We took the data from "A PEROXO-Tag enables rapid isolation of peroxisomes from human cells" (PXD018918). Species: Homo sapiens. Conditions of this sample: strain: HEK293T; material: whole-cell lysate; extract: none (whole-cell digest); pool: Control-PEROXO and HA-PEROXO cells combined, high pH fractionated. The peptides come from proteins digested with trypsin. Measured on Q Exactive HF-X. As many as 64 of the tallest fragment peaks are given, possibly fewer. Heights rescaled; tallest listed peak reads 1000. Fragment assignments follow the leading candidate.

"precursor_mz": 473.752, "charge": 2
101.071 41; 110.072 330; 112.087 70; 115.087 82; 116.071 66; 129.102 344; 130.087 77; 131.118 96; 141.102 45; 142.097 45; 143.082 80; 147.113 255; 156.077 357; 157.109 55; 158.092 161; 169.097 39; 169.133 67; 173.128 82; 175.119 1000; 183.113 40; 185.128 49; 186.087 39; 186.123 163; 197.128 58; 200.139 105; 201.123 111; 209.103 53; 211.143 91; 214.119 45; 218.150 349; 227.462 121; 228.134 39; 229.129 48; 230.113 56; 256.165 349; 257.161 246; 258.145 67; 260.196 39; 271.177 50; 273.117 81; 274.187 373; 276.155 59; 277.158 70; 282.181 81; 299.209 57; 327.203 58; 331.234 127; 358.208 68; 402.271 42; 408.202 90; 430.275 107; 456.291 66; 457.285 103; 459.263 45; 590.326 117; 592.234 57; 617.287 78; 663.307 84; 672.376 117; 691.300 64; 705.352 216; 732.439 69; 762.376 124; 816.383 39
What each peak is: 175.12: y1, 274.19: y2, 705.35: y7, 762.38: y8, 185.13: b2, 157.11: y1-H2O, 158.09: y1-NH3, 257.16: y2-NH3, 358.21: y3-NH3, 816.38: y9-NH3, 408.20: y9-H2O^2+, 186.09: internal AGG, 273.12: internal AGGS, 112.09: Imm-R-NH3
Best hit: LAGGSADTVR (confidence 0.90)
Mods: none
Formula: C38H67N13O15
Intensity explained: 33%
Cleavages seen: 4 of 9
Stretches of unproven order: L1-A2, G4-T8